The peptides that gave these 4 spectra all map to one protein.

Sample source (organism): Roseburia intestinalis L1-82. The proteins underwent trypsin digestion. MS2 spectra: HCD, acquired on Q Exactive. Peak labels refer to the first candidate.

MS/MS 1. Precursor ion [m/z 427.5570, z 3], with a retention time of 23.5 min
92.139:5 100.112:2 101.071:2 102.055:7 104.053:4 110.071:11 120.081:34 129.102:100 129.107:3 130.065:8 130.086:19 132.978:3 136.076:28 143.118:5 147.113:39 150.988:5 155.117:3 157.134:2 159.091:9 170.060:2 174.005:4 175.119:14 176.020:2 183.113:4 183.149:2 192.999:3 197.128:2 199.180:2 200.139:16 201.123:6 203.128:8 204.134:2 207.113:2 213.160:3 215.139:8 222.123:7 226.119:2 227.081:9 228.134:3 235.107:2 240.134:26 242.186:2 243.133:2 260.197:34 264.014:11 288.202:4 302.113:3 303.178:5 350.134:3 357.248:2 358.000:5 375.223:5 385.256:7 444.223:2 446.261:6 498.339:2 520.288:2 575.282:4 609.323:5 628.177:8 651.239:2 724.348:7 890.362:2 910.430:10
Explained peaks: 147.113 y1+ +K; 260.197 y2+ +L; 375.223 y3+ +D; 446.261 y4+ +A; 609.323 y5+ +Y; 724.348 y6+ +D; 910.430 y7+ +W; 243.133 b2+ +IE; 129.102 y1-H2O+; 130.086 y1-NH3+; 242.186 y2-H2O+; 575.282 y9-H2O++; 215.139 a2+; 350.134 int. DYA; 444.223 int. EKW; 102.055 imm. E; 136.076 imm. Y; 159.091 imm. W
Likeliest peptide: IEKWDYADLK
Confidence: 0.99

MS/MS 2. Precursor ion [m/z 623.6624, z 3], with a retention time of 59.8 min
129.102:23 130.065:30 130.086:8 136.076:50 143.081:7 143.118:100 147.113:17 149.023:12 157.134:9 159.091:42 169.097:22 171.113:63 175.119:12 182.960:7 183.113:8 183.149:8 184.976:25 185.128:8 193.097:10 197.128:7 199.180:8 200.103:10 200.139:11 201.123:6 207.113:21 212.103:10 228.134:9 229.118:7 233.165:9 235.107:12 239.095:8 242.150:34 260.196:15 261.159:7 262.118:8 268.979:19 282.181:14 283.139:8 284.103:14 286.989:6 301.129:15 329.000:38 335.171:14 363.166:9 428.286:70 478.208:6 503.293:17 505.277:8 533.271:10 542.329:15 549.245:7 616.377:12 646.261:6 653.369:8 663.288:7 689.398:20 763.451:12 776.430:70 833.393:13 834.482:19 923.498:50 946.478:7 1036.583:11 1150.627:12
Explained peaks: 147.113 y1+ +K; 260.196 y2+ +L; 428.286 y4+ +PA; 542.329 y5+ +N; 689.398 y6+ +F; 776.430 y7+ +S; 923.498 y8+ +F; 1036.583 y9+ +L; 1150.627 y10+ +N; 171.113 b2+ +AV; 242.150 b3+ +A; 533.271 b6+ +AGY; 833.393 b8+ +WN; 946.478 b9+ +L; 129.102 y1-H2O+; 130.086 y1-NH3+; 143.118 a2+; 505.277 a6+; 143.081 int. AA; 157.134 int. AL-CO; 169.097 int. PA; 185.128 int. AL; 200.103 int. AAG; 200.139 int. NL-CO; 207.113 int. FS-CO; 212.103 int. NP; 228.134 int. NL; 233.165 int. LF-CO; 235.107 int. FS; 261.159 int. LF; 262.118 int. FN; 282.181 int. PAL; 283.139 int. NPA; 301.129 int. WN; 363.166 int. AAGY; 478.208 int. AGYW; 136.076 imm. Y; 159.091 imm. W
Likeliest peptide: AVAAGYWNLFSFNPALK
Confidence: 0.99

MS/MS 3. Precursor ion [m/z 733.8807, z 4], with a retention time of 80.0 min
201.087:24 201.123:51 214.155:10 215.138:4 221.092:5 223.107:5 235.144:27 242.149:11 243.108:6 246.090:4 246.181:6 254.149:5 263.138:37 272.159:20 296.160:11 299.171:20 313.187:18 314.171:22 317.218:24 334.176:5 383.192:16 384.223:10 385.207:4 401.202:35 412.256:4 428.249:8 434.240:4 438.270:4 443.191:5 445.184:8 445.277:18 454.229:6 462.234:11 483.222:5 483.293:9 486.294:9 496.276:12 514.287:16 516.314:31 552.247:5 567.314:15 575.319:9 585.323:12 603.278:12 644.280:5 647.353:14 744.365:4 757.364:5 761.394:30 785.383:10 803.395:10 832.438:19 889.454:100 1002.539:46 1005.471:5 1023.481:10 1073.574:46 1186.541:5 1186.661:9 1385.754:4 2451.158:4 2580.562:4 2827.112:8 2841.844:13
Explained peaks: 246.181 y2+ +VK; 317.218 y3+ +A; 445.277 y4+ +Q; 516.314 y5+ +A; 647.353 y6+ +M; 761.394 y7+ +N; 832.438 y8+ +A; 889.454 y9+ +G; 1002.539 y10+ +L; 1073.574 y11+ +A; 1186.661 y12+ +I; 1385.754 y14+ +AQ; 201.123 b2+ +SL; 272.159 b3+ +A; 401.202 b4+ +E; 514.287 b5+ +I; 585.323 b6+ +A; 803.395 b8+ +MS; 1023.481 b10+ +YG; 1186.541 b11+ +Y; 428.249 y4-NH3+; 744.365 y7-NH3+; 254.149 b3-H2O+; 383.192 b4-H2O+; 496.276 b5-H2O+; 567.314 b6-H2O+; 785.383 b8-H2O+; 1005.471 b10-H2O+; 486.294 a5+; 201.087 int. AE; 214.155 int. QI-CO; 221.092 int. YG; 235.144 int. YV-CO; 242.149 int. QI; 243.108 int. GAN; 246.090 int. NM; 263.138 int. YV; 296.160 int. LAE-H2O; 299.171 int. VAQ; 313.187 int. AQI; 314.171 int. LAE; 334.176 int. YVA; 384.223 int. AQIA; 385.207 int. AEIA; 412.256 int. VAQI; 445.184 int. NMAQ; 462.234 int. YVAQ; 483.222 int. YGYV
Likeliest peptide: SLAEIAMSYGYVYVAQIALGANMAQAVK
Confidence: 0.99

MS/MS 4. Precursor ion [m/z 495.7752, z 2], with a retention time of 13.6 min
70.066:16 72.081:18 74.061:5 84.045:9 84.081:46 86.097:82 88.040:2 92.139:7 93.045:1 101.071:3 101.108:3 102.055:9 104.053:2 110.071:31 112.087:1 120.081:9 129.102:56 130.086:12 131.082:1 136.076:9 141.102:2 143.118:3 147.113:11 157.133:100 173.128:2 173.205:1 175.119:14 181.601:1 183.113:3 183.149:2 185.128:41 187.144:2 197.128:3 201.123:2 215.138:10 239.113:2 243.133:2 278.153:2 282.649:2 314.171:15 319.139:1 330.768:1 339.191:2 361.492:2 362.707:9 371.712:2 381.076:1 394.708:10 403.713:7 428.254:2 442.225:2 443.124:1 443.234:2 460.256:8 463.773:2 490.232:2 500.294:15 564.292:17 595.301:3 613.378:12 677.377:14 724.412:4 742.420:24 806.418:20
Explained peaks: 175.119 y1+ +R; 564.292 y5+; 282.649 y5++; 677.377 y6+ +I; 339.191 y6++; 806.418 y7+ +E; 403.713 y7++; 460.256 y8++ +I; 185.128 b2+ +AI; 314.171 b3+ +E; 500.294 y5-CH4SO+; 613.378 y6-CH4SO+; 742.420 y7-CH4SO+; 371.712 y7-CH4SO++; 394.708 y7-H2O++; 428.254 y8-CH4SO++; 157.133 a2+; 463.773 precursor-CH4SO++; 215.138 int. IE-CO; 243.133 int. IE; 84.045 imm. E-H2O; 84.081 imm. K-NH3; 86.097 imm. L/I; 101.108 imm. K; 102.055 imm. E; 104.053 imm. M; 112.087 imm. R-NH3
Likeliest peptide: AIEIGM(+15.99)GKR
Confidence: 0.98

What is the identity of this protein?
Pyruvate:ferredoxin oxidoreductase (nifJ, C7GD83).

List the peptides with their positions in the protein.
IEKWDYADLK (183-192), AIEIGMGKR (551-559), SLAEIAMSYGYVYVAQIALGANMAQAVK (1034-1061), AVAAGYWNLFSFNPALK (1100-1116).

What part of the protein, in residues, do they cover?
64 of the 1181 residues, or 5%.